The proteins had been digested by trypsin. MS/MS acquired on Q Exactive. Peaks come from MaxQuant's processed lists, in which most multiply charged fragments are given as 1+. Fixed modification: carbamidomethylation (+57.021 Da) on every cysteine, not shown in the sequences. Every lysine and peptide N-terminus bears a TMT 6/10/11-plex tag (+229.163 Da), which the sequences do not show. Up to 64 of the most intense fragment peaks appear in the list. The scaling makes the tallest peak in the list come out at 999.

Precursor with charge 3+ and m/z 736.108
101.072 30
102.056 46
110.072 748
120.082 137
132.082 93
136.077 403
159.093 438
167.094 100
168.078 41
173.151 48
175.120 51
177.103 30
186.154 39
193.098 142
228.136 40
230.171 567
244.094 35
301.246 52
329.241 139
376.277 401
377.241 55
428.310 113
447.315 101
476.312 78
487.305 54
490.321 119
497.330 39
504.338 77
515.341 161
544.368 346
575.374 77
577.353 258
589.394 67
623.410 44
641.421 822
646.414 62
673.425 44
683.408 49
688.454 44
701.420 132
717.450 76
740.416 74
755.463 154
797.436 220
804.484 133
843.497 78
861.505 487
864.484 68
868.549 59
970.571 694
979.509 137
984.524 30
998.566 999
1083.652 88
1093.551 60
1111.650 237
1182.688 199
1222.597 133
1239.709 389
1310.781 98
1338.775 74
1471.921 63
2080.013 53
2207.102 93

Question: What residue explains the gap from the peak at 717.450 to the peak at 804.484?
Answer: The gap amounts to 87.034; the matching residue is serine (S) at residue mass 87.032.

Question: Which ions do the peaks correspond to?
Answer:
- imm. H, 110.072
- imm. F, 120.082
- int(IN), 228.136
- intact tag, 230.171
- y(1), 376.277
- b(1), 377.241
- y(2), 447.315
- b(2), 476.312
- y(3), 544.368
- b(3), 589.394
- y(4)-H2O, 623.410
- y(4), 641.421
- b(4), 646.414
- b(5), 717.450
- y(5), 755.463
- b(6), 804.484
- b(7)-H2O, 843.497
- b(7), 861.505
- y(6), 868.549
- a(8), 970.571
- b(8), 998.566
- a(9), 1083.652
- b(9), 1111.650
- b(10), 1182.688
- b(11), 1239.709
- a(12), 1310.781
- b(12), 1338.775

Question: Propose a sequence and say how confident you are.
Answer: FVLGASGHIAGVINPPAK
Assignment confidence: 0.99

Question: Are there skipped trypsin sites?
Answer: No missed sites.

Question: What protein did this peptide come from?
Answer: Poly(3-hydroxyalkanoate) polymerase subunit PhaC (phaC, P23608), residues 501 to 518.

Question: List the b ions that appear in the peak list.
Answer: b1, b2, b3, b4, b5, b6, b7, b8, b9, b10, b11 and b12.